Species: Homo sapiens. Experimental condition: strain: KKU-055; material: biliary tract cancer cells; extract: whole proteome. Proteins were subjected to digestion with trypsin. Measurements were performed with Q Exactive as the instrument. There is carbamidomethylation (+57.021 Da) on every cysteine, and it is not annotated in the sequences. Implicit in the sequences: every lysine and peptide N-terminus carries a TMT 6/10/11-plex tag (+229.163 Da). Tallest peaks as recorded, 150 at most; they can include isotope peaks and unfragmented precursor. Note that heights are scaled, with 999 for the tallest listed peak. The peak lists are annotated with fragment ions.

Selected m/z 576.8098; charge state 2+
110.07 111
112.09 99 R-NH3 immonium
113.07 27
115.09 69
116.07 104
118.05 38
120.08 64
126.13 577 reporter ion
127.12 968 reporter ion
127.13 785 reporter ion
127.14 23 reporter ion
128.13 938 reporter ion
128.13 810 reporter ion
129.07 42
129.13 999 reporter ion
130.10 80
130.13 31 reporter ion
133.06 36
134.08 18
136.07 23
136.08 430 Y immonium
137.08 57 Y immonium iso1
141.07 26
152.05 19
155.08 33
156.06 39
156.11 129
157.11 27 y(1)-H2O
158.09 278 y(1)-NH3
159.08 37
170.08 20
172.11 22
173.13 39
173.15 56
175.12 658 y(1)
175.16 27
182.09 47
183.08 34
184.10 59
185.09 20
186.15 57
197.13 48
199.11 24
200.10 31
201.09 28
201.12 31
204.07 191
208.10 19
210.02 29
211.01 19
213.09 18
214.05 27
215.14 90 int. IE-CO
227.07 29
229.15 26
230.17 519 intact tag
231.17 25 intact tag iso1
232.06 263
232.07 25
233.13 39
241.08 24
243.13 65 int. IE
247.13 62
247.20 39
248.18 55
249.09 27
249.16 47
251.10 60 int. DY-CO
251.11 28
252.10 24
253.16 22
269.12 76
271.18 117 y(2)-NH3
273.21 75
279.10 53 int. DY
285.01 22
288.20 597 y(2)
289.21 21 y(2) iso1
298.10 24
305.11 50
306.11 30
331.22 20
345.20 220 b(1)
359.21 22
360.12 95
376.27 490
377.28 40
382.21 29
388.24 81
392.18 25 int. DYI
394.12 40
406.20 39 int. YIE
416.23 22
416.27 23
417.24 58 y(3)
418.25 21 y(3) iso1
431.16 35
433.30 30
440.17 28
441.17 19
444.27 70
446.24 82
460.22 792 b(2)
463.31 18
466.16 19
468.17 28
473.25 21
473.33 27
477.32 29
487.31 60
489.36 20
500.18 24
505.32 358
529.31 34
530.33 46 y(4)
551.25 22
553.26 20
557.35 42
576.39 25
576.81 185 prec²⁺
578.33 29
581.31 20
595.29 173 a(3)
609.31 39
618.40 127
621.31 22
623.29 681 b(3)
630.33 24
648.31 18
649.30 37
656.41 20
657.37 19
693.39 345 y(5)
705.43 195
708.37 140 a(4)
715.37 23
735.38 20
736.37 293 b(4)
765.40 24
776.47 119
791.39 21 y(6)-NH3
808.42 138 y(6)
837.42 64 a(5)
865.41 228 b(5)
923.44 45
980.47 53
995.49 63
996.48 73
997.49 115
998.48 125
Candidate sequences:
  DDYIELR - 0.99
Modifications: only the fixed ones
Theoretical neutral mass: 1151.6025 Da
Backbone bonds with an ion: 6 of 6
Protein match: m7GpppN-mRNA hydrolase (DCP2, Q8IU60)
Observed mass: 1151.605 Da
Order not fixed by the main ion series: none